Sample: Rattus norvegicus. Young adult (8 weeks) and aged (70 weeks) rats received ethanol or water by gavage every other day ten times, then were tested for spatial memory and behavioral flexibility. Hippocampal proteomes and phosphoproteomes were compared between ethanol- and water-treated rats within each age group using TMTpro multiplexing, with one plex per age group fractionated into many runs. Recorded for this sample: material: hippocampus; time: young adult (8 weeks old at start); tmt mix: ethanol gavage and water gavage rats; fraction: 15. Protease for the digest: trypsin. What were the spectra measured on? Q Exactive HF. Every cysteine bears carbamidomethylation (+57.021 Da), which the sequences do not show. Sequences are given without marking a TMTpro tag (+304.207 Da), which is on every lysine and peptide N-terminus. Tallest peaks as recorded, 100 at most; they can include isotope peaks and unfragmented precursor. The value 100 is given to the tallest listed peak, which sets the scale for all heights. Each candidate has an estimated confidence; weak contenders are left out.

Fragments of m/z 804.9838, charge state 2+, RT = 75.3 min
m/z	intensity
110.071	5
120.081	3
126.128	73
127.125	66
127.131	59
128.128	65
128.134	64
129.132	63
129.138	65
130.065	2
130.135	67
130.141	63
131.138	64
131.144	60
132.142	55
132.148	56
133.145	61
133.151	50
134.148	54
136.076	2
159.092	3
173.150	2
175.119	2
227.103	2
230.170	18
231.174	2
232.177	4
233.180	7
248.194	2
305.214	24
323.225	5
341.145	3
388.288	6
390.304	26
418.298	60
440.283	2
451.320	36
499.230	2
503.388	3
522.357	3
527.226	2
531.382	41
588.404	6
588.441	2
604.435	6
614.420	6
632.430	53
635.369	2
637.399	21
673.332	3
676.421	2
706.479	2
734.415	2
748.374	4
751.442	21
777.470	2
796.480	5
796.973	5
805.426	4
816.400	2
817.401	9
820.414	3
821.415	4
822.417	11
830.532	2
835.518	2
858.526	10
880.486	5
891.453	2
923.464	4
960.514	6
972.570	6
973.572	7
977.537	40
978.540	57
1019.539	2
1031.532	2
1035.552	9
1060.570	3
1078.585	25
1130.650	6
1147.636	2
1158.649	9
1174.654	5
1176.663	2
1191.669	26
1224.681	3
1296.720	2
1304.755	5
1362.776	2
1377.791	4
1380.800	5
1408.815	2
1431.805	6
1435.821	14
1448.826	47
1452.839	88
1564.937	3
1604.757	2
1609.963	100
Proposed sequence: ILTPENWK, almost certain, 99%
PTMs: only the fixed ones | Elemental formula: C63[13C]14H123N13[15N]4O19 | Precursor error: -0.1 ppm | Backbone bonds with an ion: 7 of 7 | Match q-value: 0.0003 | Neutral mass: 1607.953 Da | Residues the ladder does not order: none
Identified fragments: y1 451.320; y2 637.399; y3 751.442; y4 880.486; y5 977.537; y6 1078.585; y7 1191.669; b1 418.298; b2 531.382; b3 632.430; b5 858.526; b6 972.570; b7 1158.649; y3-NH3 734.415; y5-NH3 960.514; y6-H2O 1060.570; b3-H2O 614.420; a1 390.304; a2 503.388; a3 604.435; a5 830.532; a7 1130.650; internal PE 227.103; internal PEN 341.145; internal PENW 527.226; imm(W) 159.092; intact tag 305.214; tag reporter 126.128; tag reporter 127.125; tag reporter 127.131; tag reporter 128.128; tag reporter 128.134; tag reporter 129.132; tag reporter 129.138; tag reporter 130.135; tag reporter 130.141; tag reporter 131.138; tag reporter 131.144; tag reporter 132.142; tag reporter 132.148; tag reporter 133.145; tag reporter 133.151; tag reporter 134.148; b6 M+1 973.572